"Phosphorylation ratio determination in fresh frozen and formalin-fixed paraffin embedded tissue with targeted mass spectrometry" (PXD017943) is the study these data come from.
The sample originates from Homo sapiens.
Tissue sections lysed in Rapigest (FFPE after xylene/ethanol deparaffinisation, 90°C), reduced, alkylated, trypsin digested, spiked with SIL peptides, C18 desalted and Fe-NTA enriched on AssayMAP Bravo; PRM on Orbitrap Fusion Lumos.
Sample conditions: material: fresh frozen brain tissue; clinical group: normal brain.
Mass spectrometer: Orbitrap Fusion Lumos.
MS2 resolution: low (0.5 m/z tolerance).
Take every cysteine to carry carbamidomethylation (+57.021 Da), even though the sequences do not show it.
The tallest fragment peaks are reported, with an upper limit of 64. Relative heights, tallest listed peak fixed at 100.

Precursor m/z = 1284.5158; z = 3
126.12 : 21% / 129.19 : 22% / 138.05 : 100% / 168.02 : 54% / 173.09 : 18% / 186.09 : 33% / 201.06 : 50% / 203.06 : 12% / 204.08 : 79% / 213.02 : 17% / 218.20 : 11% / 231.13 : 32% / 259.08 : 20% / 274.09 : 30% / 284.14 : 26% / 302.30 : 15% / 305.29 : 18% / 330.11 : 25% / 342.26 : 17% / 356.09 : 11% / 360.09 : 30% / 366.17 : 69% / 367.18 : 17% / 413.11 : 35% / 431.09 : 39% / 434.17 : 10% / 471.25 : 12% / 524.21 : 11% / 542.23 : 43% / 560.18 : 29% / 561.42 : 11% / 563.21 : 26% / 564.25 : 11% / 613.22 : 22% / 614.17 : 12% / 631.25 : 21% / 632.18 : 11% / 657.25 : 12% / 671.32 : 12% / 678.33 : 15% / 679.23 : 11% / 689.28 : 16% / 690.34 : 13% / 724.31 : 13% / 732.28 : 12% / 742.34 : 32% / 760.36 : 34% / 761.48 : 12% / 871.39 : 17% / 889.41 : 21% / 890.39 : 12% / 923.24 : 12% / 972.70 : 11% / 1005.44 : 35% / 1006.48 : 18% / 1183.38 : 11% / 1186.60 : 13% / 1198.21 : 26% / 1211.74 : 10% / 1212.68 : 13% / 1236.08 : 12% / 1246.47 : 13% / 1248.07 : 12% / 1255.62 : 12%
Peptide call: unknown